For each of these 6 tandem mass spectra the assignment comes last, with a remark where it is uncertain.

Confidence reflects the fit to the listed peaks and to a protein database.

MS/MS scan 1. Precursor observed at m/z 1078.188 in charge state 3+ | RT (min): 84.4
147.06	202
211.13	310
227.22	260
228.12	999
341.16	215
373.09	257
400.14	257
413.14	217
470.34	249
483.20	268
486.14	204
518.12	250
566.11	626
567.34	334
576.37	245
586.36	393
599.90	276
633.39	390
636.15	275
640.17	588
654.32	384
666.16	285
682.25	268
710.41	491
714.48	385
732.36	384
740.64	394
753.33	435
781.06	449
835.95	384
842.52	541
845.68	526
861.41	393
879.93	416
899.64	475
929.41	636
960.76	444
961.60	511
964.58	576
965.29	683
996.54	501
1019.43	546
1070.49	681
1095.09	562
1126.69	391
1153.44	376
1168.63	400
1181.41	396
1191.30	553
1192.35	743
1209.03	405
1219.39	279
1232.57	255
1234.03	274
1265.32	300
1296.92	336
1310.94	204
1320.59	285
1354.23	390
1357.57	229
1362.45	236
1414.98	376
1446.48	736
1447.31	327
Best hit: LNIPADQVELSMGM[Oxidation]SADFQHAVEVGSTNVR via the M+1 peak
Chance of being right: 0.45
Other contenders: LNIPADQVELSM[Oxidation]GMSADFQHAVEVGSTNVR via the M+1 peak, probability 0.40
Source protein: Pyridoxal phosphate homeostasis protein (PLPBP, O94903)
Interpreted peaks (top candidate): {"y5": 576.37, "y6": 633.39, "y7": 732.36, "y8": 861.41, "y11": 1168.63, "y12": 1296.92, "y21^2": 1126.69, "y22^2": 1191.30, "y25^2": 1362.45, "y27^2": 1446.48, "y27^3": 964.58, "b2": 228.12, "b3": 341.16, "y9 or y18^2": 960.76}

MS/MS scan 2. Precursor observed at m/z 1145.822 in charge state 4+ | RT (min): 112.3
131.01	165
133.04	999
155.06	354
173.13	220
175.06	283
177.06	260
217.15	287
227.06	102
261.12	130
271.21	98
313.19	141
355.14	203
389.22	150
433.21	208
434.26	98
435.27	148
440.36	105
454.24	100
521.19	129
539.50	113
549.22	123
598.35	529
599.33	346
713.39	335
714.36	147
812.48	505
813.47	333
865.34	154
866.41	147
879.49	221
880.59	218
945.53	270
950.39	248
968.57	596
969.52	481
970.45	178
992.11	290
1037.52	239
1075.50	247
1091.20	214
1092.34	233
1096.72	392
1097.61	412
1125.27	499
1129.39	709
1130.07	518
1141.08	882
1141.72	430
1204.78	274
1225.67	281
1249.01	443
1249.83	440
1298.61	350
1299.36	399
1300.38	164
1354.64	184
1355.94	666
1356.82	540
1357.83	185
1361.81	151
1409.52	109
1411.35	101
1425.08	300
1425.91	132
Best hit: ISM[Oxidation]FCHVEPEQ[Deamidated]VICVHDVSSIYRVPLLLEEQGVVDYFLR via the M+1 peak
Chance of being right: 0.55
Other contenders: ISM[Oxidation]FCHVEPEQVICVHDVSSIYRVPLLLEEQGVVDYFLR via the M+2 peak, probability 0.20; ISM[Oxidation]FCHVEPEQVICVHDVSSIYRVPLLLEEQ[Deamidated]GVVDYFLR via the M+1 peak, probability 0.15
Source protein: CTP synthase 1 (CTPS1, P17812)
Interpreted peaks (top candidate): {"y1": 175.06, "y3": 435.27, "y4": 598.35, "y5": 713.39, "y6": 812.48, "y8": 968.57, "y9": 1096.72, "y10": 1225.67, "y11": 1354.64, "y21^2": 1249.01, "y22^2": 1298.61, "y23^2": 1355.94, "b20^2": 1129.39, "y2-NH3": 271.21, "a2": 173.13, "y16^2 or b8-H2O": 945.53, "parent-H2O^4": 1141.08, "y5 iso1": 714.36, "y6 iso1": 813.47}

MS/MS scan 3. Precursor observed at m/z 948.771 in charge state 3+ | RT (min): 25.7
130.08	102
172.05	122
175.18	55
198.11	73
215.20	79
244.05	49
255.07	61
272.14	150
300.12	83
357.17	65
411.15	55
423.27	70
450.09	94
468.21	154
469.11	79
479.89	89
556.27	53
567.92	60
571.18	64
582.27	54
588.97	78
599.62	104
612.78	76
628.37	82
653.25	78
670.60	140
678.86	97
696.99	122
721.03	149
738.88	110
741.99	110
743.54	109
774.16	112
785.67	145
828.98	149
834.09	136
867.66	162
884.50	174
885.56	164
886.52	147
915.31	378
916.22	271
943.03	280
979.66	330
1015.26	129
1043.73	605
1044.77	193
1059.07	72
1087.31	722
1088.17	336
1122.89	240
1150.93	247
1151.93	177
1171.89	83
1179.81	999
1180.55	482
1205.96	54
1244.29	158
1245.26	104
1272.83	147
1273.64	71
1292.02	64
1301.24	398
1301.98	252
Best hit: GGGAGGEGGASGAEGGGGAGGSEQLLGSGSREPR via the M+1 peak
Chance of being right: 0.90
Chemical formula: C110H179N41O48
Source protein: Homeobox protein engrailed-2 (EN2, P19622)
Interpreted peaks: {"y1": 175.18, "y2": 272.14, "y8^2": 423.27, "y9^2": 479.89, "y20^2": 915.31, "y21^2": 979.66, "y23^2": 1043.73, "y24^2": 1087.31, "y25^2": 1122.89, "y26^2": 1150.93, "y27^2": 1179.81, "y28^2": 1244.29, "y29^2": 1272.83, "y30^2": 1301.24, "b3": 172.05, "b5": 300.12, "b6": 357.17, "y2-NH3": 255.07, "y30-H2O^2": 1292.02, "b7-H2O": 468.21, "b9-H2O": 582.27, "b10-H2O": 653.25, "a4": 215.20, "y22^2 or b14": 1015.26}

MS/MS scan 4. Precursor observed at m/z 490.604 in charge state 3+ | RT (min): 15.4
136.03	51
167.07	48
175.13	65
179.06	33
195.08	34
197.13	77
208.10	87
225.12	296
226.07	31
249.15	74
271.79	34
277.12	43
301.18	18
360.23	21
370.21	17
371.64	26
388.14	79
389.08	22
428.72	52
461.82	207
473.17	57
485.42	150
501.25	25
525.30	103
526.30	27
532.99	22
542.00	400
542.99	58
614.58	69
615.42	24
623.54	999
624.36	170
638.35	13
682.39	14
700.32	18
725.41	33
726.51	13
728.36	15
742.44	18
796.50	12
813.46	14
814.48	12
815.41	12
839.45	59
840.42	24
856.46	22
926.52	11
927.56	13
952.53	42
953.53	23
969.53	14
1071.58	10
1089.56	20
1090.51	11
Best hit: SHYIINSLPNRR
Chance of being right: 0.99
Chemical formula: C64H104N22O18
Source protein: Crk-like protein (CRKL, P46109)
Interpreted peaks: {"y1": 175.13, "y4^2": 271.79, "y6": 742.44, "y6^2": 371.64, "y7": 856.46, "y7^2": 428.72, "y8": 969.53, "y8^2": 485.42, "y9^2": 542.00, "y10^2": 623.54, "y11^3": 461.82, "b2": 225.12, "b3": 388.14, "b4": 501.25, "b6": 728.36, "b7": 815.41, "y4-NH3": 525.30, "y6-NH3": 725.41, "y7-NH3": 839.45, "y8-NH3": 952.53, "y9-H2O^2": 532.99, "b2-NH3": 208.10, "a2": 197.13, "a3": 360.23, "imm Y": 136.03, "b3 iso1": 389.08, "y4-NH3 iso1": 526.30, "y6-NH3 iso1": 726.51, "y7-NH3 iso1": 840.42, "y8-NH3 iso1": 953.53}

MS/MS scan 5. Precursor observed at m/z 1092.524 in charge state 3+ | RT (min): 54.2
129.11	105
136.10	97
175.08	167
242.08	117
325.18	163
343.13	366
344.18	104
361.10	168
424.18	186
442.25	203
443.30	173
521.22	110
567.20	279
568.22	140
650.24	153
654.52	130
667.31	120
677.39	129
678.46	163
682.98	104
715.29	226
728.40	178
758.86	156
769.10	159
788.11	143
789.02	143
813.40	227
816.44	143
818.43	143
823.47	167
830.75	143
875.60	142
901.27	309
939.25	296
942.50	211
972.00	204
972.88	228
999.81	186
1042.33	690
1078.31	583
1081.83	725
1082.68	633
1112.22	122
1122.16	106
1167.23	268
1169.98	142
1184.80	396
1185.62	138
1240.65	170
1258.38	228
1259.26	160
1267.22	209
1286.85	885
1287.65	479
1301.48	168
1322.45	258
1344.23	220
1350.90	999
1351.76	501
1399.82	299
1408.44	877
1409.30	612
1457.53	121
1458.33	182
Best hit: GTTTVDGAGFGIDRPAELSKEDDEYEAFRK via the M+1 peak
Chance of being right: 0.99
Chemical formula: C141H216N38O52
Source protein: SURP and G-patch domain-containing protein 1 (SUGP1, Q8IWZ8)
Interpreted peaks: {"y4": 521.22, "y5": 650.24, "y6": 813.40, "y7": 942.50, "y10": 1301.48, "y17^2": 1042.33, "y20^2": 1184.80, "y21^2": 1258.38, "y22^2": 1286.85, "y23^2": 1322.45, "y24^2": 1350.90, "y25^2": 1408.44, "y25^3": 939.25, "y26^2": 1457.53, "b4": 361.10, "b17^2": 823.47, "b23^2": 1167.23, "y1-H2O": 129.11, "b3-H2O": 242.08, "b4-H2O": 343.13, "b5-H2O": 442.25, "b16^2 or y12^2": 758.86, "imm Y": 136.10}

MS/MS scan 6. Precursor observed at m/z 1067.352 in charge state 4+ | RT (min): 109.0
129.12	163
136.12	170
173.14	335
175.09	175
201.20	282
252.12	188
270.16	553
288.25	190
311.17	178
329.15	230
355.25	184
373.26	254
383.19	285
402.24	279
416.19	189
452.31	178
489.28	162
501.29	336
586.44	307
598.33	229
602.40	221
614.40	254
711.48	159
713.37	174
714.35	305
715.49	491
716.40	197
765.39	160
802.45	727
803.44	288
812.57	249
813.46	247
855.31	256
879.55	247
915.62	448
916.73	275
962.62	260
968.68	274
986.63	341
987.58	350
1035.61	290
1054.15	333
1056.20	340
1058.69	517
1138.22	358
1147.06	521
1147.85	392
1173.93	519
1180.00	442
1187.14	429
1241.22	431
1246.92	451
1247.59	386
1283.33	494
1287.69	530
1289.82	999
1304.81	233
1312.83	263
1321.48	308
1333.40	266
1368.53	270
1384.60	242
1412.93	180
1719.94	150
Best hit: ISSIQSIVPALEIANAHRKPLVIIAEDVDGEALSTLVLNR via the M+1 peak
Chance of being right: 0.50
Other contenders: ISSIQSIVPALEIAN[Deamidated]AHRKPLVIIAEDVDGEALSTLVLNR, probability 0.15; ISSIQ[Deamidated]SIVPALEIANAHRKPLVIIAEDVDGEALSTLVLNR, probability 0.05; something else, probability 0.30
Interpreted peaks (top candidate): {"y1": 175.09, "y3": 402.24, "y4": 501.29, "y5": 614.40, "y6": 715.49, "y7": 802.45, "y8": 915.62, "y9": 986.63, "y12": 1287.69, "y32^2": 1719.94, "y32^3": 1147.06, "y33^3": 1180.00, "b2": 201.20, "b3": 288.25, "b25^3": 879.55, "b3-H2O": 270.16, "b4-H2O": 383.19, "b6-H2O": 598.33, "b7-H2O": 711.48, "a2": 173.14, "a4": 373.26, "y9-H2O or a10": 968.68, "y6 iso1": 716.40, "y7 iso1": 803.44, "y8 iso1": 916.73}

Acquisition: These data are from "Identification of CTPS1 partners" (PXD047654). This sample is of Homo sapiens origin. Proteins were subjected to digestion with trypsin. Precursors were fragmented using HCD; instrument: Orbitrap Fusion. Fragment tolerance: 0.5 m/z.